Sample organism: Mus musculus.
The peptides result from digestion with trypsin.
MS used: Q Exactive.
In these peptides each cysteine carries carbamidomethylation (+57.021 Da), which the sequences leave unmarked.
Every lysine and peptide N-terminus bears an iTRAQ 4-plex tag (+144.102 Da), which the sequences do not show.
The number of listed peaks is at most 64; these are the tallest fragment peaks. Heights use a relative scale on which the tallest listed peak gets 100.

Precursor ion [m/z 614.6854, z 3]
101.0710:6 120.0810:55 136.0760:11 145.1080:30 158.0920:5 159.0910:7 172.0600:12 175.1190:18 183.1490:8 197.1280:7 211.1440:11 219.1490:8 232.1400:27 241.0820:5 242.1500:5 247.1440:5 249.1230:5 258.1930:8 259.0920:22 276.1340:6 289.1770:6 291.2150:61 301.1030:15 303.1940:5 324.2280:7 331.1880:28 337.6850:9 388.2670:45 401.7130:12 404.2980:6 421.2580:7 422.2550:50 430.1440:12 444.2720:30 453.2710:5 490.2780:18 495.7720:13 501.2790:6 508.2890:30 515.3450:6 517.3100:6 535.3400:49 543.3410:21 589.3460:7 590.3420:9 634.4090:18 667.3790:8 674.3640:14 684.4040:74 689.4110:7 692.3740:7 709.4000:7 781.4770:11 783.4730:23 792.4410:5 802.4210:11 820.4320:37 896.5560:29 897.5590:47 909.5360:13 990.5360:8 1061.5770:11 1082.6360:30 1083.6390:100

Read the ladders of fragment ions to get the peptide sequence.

Precursor at m/z 614.6854 and 3+, hence neutral mass 1841.034 Da.

y ions in order from the C-terminus, measured from water plus a proton (19.018):
y1 291.2150: +272.1972 = K(+144.10)
y2 422.2550: +131.0400 = M
y3 535.3400: +113.0850 = L/I
y4 634.4090: +99.0690 = V
y5 781.4770: +147.0680 = F
y? 909.5360: +128.0590 = a gap that fits Q, or A + G (order open)
The whole peptide (MH+) lies 932.51 above the last y ion, matching a stretch that the mass alone does not identify

b ions: N-terminus first, starting mass one proton (1.007):
b1 258.1930: +257.1857 = L/I with the terminal +144.10
b2 421.2580: +163.0650 = Y
b3 508.2890: +87.0310 = S
b5 692.3740: +184.0850 = a gap that fits P + S (order open)
b6 820.4320: +128.0580 = Q
b8 990.5360: +170.1040 = a gap that fits A + V, or G + L/I (order open)
b9 1061.5770: +71.0410 = A

Across the two ladders, b 820.4320 to the complement of y 909.5360: 113.08 = L/I
Across the two ladders, b 990.5360 to the complement of y 909.5360: 57.02 = G

What the steps support is LYS<gap 184.0850>QLGAFVLMK; they leave the rest open. Mass does not tell L from I, so L stands for either.

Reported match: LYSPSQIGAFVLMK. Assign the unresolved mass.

PS weighs 184.085, for the gap of 184.0850.
Calculated mass 1841.036 Da; observed 1841.034 Da.

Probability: 99%
Peaks accounted for: 101.07 immonium Q | 120.08 immonium F | 136.08 immonium Y | 145.11 tag ion | 242.15 internal IGA | 258.19 b1 | 276.13 internal GAF | 291.22 y1 | 421.26 b2 | 422.26 y2 | 490.28 b3-H2O | 508.29 b3 | 535.34 y3 | 634.41 y4 | 674.36 b5-H2O | 692.37 b5 | 781.48 y5 | 792.44 a6 | 802.42 b6-H2O | 820.43 b6 | 909.54 y7 | 990.54 b8 | 1061.58 b9